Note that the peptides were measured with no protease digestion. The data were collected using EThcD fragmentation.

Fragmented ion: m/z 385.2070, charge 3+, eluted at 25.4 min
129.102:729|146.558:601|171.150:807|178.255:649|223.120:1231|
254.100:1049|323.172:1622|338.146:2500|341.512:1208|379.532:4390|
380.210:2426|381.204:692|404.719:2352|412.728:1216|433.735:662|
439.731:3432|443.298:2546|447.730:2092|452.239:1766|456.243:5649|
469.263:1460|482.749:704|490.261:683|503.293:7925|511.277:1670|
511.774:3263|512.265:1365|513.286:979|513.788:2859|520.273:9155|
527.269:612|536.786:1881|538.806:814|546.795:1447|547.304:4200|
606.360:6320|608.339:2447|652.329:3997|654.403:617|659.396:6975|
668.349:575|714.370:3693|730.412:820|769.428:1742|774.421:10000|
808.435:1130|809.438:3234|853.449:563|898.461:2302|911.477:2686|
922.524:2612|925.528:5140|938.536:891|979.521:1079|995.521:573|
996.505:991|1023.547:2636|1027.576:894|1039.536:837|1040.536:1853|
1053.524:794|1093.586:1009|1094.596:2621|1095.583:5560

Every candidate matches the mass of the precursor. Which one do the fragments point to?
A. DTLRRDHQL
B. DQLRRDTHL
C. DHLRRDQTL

Best fit: A

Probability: 0.99
Interpreted peaks:
precursor-17(3+) 379.532
z3 381.204
z6(2+) 404.719
y6(2+) 412.728
b7(2+) 447.730
c7(2+) 456.243
c4 503.293
y8-17(2+) 511.277
c8(2+) 520.273
z5 652.329
c5 659.396
y5 668.349
c6 774.421
z6 808.435
z6+1 809.438
c7 911.477
z7+1 922.524
c8 1039.536